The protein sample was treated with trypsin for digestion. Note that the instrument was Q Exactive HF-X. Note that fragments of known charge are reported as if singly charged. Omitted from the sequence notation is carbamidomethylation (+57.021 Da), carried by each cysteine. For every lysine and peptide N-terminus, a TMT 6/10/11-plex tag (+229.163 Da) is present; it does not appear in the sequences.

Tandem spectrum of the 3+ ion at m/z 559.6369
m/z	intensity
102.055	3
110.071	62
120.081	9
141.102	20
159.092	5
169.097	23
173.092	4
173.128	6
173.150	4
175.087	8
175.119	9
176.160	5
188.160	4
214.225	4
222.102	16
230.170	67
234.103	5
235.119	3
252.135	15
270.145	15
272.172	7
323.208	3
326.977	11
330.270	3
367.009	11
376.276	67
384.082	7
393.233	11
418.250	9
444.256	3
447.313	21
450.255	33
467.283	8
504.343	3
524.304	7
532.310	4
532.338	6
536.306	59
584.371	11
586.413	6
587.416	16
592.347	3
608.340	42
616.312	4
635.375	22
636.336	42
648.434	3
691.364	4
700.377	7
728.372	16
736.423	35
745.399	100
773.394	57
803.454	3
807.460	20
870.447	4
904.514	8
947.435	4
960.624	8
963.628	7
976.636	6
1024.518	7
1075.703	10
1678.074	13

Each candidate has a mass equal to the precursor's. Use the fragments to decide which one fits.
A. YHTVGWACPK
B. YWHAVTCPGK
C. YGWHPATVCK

C

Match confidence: near certain
Peak annotations:
| m/z | ion |
|---|---|
| 376.276 | y1 |
| 536.306 | y2 |
| 635.375 | y3 |
| 736.423 | y4 |
| 807.460 | y5 |
| 904.514 | y6 |
| 393.233 | b1 |
| 450.255 | b2 |
| 636.336 | b3 |
| 773.394 | b4 |
| 870.447 | b5 |
| 1024.518 | b7-H2O |
| 608.340 | a3 |
| 745.399 | a4 |
| 141.102 | internal PA-CO |
| 169.097 | internal PA |
| 173.092 | internal AT |
| 235.119 | internal HP |
| 252.135 | internal PAT-H2O |
| 270.145 | internal PAT |
| 110.071 | H immonium |
| 159.092 | W immonium |
| 230.170 | intact tag |